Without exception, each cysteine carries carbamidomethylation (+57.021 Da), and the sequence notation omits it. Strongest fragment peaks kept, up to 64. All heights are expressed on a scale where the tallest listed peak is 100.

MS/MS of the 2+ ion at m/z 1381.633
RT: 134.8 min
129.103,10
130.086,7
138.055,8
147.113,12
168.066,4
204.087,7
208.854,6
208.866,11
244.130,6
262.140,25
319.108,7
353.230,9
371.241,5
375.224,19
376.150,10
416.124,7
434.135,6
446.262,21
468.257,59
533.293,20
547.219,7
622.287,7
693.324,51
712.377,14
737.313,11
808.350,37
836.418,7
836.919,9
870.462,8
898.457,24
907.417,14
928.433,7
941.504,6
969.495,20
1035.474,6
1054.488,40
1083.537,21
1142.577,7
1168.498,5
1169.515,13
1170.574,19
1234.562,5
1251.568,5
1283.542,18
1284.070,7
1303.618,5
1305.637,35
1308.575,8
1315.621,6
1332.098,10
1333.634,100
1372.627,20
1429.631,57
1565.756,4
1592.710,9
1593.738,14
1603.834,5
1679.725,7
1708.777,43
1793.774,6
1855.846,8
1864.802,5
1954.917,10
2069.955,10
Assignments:
y1 +K 147.11
y2 +D 262.14
y3 +I 375.22
y4 +A 446.26
y5 +S 533.29
y6 +C 693.32
y7 +D 808.35
y8 +V 907.42
y9 +F 1054.49
y10 +D 1169.52
y12 +PY 1429.63
y14 +SY 1679.73
y15 +N 1793.77
y16 +A 1864.80
y22 2+ 1332.10
b3 +VPR 353.23
b4 +D 468.26
b6 +PF 712.38
b7 +W 898.46
b8 +A 969.50
b9 +N 1083.54
b10 +S 1170.57
b11 +Y 1333.63
b13 +PY 1593.74
b14 +D 1708.78
b15 +F 1855.85
b15 2+ 928.43
b16 +V 1954.92
b17 +D 2069.96
b17 2+ 1035.47
b22 2+ 1308.58
y1-H2O 129.10
y1-NH3 130.09
y2-H2O 244.13
b11-H2O 1315.62
a7 870.46
a8 941.50
a10 1142.58
a11 1305.64
a13 1565.76
precursor-H2O 2+ 1372.63
internal-CSA 319.11
internal-PYD 376.15
internal-DCSA 434.14
internal-PYDFV 622.29
internal-PYDFVD 737.31
Candidates: {"VPRDPFWANSYPYDFVDCSAIDK": 0.99}
Modified residues: only the fixed ones
Formula: C127H176N30O38S
Monoisotopic mass: 2761.2483 Da
Share of listed intensity explained: 87%
Organism: Homo sapiens
Order taken from the database: P2-R3, P5-F6, P12-Y13

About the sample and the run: organism=Homo sapiens. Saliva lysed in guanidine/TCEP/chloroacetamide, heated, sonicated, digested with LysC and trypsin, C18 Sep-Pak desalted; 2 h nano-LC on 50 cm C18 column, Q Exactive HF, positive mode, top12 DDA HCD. The sample: material: stimulated saliva; extract: LysC and trypsin digest; method: nano-LC C18 reversed phase, Q Exactive HF, top12 DDA HCD. The protease used was trypsin. Fragmentation technique: HCD.